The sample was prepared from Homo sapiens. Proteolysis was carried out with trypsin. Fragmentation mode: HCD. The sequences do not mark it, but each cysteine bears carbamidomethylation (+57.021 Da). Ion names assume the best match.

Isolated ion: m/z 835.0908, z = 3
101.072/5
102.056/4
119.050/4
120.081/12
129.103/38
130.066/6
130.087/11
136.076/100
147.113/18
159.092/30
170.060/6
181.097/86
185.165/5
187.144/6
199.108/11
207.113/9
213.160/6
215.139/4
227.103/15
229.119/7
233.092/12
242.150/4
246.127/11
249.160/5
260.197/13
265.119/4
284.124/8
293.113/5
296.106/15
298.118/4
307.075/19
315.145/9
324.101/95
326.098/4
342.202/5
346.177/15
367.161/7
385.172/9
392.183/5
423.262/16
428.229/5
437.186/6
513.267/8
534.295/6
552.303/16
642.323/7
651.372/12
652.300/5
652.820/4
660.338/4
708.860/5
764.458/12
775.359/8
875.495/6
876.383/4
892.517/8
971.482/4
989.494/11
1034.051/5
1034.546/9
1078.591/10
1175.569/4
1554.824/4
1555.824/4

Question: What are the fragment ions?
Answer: immonium Y = 136.08, b2 = 324.10, y1-H2O = 129.10, immonium W = 159.09, y1 = 147.11, y3 = 423.26, y4 = 552.30, a2 = 296.11, internal PE = 227.10, y2 = 260.20, y6 = 764.46, y5 = 651.37, immonium F = 120.08, internal PE-CO = 199.11, y1-NH3 = 130.09, y8 = 1078.59, internal PEGT = 385.17, internal WQ = 315.15, y17 2+ 13C = 1034.55, internal PEG = 284.12, y7 = 892.52, internal PEGTK = 513.27, internal VE = 229.12, y7-NH3 = 875.50, internal LV = 213.16, internal TL-CO = 187.14, y4-H2O = 534.30, b3 = 437.19, internal EY = 293.11, internal VEY = 392.18, internal LWQ = 428.23, internal LV-CO = 185.17, immonium Q = 101.07, y17 2+ = 1034.05, internal LVE = 342.20, y12 13C = 1555.82, immonium E = 102.06, internal QL = 242.15, internal TL = 215.14, y12 = 1554.82, internal PEGTKF = 660.34, internal EY-CO = 265.12

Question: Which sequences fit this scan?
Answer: YCIPEGTKFDTLWQLVEYLK
Conf.: 0.99

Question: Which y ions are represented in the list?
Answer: y1, y2, y3, y4, y5, y6, y7, y8, y12 and y17.

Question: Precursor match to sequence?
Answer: The m/z should be 835.0908 in theory, so the error is 0.0 ppm.